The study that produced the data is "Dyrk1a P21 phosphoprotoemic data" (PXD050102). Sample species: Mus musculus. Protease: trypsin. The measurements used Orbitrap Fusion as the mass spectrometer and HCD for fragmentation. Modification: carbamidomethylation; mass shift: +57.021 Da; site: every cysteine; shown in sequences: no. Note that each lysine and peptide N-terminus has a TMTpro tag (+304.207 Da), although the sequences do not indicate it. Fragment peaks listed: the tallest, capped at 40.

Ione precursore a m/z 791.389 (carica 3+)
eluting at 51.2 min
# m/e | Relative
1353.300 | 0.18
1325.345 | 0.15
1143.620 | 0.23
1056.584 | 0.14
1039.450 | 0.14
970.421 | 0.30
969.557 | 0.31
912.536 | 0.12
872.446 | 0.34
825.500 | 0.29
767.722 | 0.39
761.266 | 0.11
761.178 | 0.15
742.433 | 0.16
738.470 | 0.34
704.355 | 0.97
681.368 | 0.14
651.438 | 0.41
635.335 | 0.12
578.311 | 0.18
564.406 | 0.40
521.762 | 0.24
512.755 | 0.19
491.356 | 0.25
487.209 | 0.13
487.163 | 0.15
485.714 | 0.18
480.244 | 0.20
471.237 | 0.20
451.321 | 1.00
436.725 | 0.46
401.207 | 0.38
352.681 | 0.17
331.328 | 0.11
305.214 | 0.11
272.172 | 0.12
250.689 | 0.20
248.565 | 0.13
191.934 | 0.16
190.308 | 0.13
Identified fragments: {"305.214": "whole tag", "451.321": "y1", "564.406": "y2", "578.311": "b3", "635.335": "b4", "651.438": "y3", "704.355": "b5-H3PO4", "738.470": "y4", "825.500": "y5", "872.446": "b7-H3PO4", "912.536": "y6", "969.557": "y7", "970.421": "b7", "1039.450": "b8-H2O", "1056.584": "y8", "1143.620": "y9"}
Proposed peptides:
  DASGS[+79.9663]PASTASSGSSSSLK, probability 0.99
PTMs: phosphorylation on S5
Intensity explained: 54%
Cleavages seen: 12 of 18
Protein: Transducin-like enhancer protein 1 (Tle1, Q62440)
Neutral mass: 2371.145 Da
Order not shown by the fragments: D1-S3, S5-A7, S8-A10